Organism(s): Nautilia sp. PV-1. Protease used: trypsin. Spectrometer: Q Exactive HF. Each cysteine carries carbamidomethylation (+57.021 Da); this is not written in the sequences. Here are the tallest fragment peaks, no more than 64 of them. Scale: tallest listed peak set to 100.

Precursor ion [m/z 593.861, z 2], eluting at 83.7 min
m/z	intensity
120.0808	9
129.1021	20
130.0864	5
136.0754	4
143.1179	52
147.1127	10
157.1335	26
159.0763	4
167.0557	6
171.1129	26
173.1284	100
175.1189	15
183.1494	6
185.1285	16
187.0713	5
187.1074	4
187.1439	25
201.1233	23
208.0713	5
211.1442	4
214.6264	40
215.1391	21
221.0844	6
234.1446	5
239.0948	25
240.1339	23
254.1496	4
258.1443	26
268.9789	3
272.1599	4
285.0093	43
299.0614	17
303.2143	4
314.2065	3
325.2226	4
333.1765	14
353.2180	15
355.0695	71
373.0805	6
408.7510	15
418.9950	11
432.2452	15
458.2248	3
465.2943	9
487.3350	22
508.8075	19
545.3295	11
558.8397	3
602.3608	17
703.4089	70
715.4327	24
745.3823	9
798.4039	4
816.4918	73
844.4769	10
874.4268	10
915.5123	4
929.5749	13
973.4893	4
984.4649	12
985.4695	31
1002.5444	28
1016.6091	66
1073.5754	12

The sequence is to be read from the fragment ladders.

Precursor (2+) at m/z 593.861: neutral mass 1185.707 Da.

Stepping through the y ions from the C-terminus, beginning from water plus a proton (19.018):
y1 175.1189: +156.1011 = R
y2 303.2143: +128.0954 = K
y4 487.3350: +184.1207 = a gap that could be A + L/I
y5 602.3608: +115.0258 = D
y6 703.4089: +101.0481 = T
y7 816.4918: +113.0829 = L/I
y8 929.5749: +113.0831 = L/I
y9 1016.6091: +87.0342 = S
Subtracting the last y ion from MH+: 170.11 = a gap that could be A + V, or G + L/I

b series read N-terminus first; origin at a proton (1.007):
b2 171.1129: +170.1056 = a gap that could be A + V, or G + L/I
b3 258.1443: +87.0314 = S

Reading, N- to C-terminus: [170.1056 Da]SLLTD[184.1207 Da]KR (unresolved stretches are given as masses). Any L could be I.

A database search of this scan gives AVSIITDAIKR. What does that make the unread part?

170.1056 Da is AV, whose residues add up to 170.106.
184.1207 Da is AI, whose residues add up to 184.121.
Calculated mass 1185.708 Da; observed 1185.707 Da.

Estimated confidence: 99%
Marked peaks:
* 816.4918 = y7
* 703.4089 = y6
* 1016.6091 = y9
* 143.1179 = a2
* 171.1129 = b2
* 258.1443 = b3
* 240.1339 = b3-H2O
* 487.3350 = y4
* 508.8075 = y9 2+
* 602.3608 = y5
* 408.7510 = y7 2+
* 353.2180 = b4-H2O
* 175.1189 = y1
* 929.5749 = y8
* 465.2943 = y8 2+
* 303.2143 = y2
* 314.2065 = int(SII)